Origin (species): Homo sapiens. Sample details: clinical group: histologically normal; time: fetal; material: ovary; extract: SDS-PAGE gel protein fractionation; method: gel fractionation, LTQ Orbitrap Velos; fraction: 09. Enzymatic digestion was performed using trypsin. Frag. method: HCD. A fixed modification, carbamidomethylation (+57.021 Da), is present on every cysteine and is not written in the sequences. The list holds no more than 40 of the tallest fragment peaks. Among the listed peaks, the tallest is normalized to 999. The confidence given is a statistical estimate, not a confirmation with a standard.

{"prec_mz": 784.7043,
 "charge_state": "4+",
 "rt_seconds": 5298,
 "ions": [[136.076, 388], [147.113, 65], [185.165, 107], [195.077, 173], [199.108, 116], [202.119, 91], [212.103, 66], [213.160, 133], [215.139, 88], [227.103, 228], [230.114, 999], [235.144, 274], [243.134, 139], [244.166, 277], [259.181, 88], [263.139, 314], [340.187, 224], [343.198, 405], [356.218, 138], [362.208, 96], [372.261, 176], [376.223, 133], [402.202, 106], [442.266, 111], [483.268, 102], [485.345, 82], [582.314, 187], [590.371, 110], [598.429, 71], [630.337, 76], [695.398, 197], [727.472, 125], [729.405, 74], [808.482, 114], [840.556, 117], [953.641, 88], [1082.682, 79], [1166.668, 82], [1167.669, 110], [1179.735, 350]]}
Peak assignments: 136.076 is immonium Y | 147.113 is y1 | 185.165 is internal LV-CO | 199.108 is internal PE-CO | 202.119 is a2 | 212.103 is b2-H2O | 213.160 is internal LV | 215.139 is internal EL-CO | 227.103 is internal PE | 230.114 is b2 | 235.144 is internal VY-CO | 243.134 is internal EL | 244.166 is y2 | 263.139 is internal VY | 340.187 is internal LPE | 343.198 is b3 | 356.218 is internal ELL | 362.208 is internal VYV | 372.261 is y3 | 376.223 is internal LVY | 442.266 is b4 | 485.345 is y4 | 582.314 is internal PELLE | 590.371 is y10++ | 598.429 is y5 | 695.398 is internal PELLEI | 727.472 is y6 | 840.556 is y7 | 953.641 is y8 | 1082.682 is y9 | 1179.735 is y10
Possible identities:
1) TQLVYVVADLDKLQEQLPELLEIIKPK, 0.99
Molecular formula: C145H243N33O43 | Theoretical neutral mass: 3134.7843 Da | Error: +1.2 ppm | Cleavages seen: 13 of 26 | Protein's organism: Homo sapiens | Stretches of unproven order: T1-Q2, Y5-L17